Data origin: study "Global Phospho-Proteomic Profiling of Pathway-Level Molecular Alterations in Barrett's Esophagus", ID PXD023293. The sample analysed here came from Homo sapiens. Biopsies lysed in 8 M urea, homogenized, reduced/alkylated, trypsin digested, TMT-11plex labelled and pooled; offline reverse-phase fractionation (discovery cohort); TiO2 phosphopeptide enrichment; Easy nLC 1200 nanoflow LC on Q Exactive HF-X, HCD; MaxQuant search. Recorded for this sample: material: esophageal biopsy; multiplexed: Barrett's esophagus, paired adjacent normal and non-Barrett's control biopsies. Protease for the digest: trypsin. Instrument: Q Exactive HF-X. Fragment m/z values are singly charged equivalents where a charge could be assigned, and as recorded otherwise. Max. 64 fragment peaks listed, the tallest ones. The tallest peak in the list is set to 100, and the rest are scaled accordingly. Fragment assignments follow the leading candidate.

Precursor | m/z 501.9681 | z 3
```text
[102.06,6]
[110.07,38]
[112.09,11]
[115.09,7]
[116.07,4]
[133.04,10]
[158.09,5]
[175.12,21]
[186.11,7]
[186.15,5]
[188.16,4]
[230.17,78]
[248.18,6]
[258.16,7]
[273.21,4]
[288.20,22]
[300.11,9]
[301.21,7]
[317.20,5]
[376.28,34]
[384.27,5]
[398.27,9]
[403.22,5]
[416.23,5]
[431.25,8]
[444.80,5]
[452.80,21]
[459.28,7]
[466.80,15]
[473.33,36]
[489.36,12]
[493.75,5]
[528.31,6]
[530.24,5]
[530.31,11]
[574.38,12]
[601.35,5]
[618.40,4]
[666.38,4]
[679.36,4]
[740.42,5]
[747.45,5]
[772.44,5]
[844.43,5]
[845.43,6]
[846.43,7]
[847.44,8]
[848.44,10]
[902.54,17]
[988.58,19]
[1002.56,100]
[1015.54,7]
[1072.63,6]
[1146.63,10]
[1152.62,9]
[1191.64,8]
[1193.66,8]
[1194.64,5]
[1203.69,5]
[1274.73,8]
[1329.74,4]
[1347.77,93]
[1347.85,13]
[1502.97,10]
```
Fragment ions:
376.28,y1 +K[+229.1629]
489.36,y2 +L
618.40,y3 +E
747.45,y4 +E
1203.69,y9
301.21,b1 +[+229.1629]-A
459.28,b3 +AS
530.31,b4 +A
601.35,b5 +A
1015.54,b8 +REE
740.42,b6-NH3
273.21,a1
102.06,immonium E
112.09,immonium R-NH3
230.17,whole tag
Suggested sequence: [+229.1629]-AASAAREELK[+229.1629], very likely
Modifications: a TMT 6/10/11-plex tag on the N-terminus and a TMT 6/10/11-plex tag on K10
Formula: C59[13C]8H116N16[15N]2O20
Calculated mass: 1502.8822 Da
Precursor mass error: +0.2 ppm
Explained intensity: 24%
Backbone bonds with an ion: 8 of 9
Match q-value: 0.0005
Organism: Homo sapiens
Measured neutral mass: 1502.882 Da
Order not shown by the fragments: A2-S3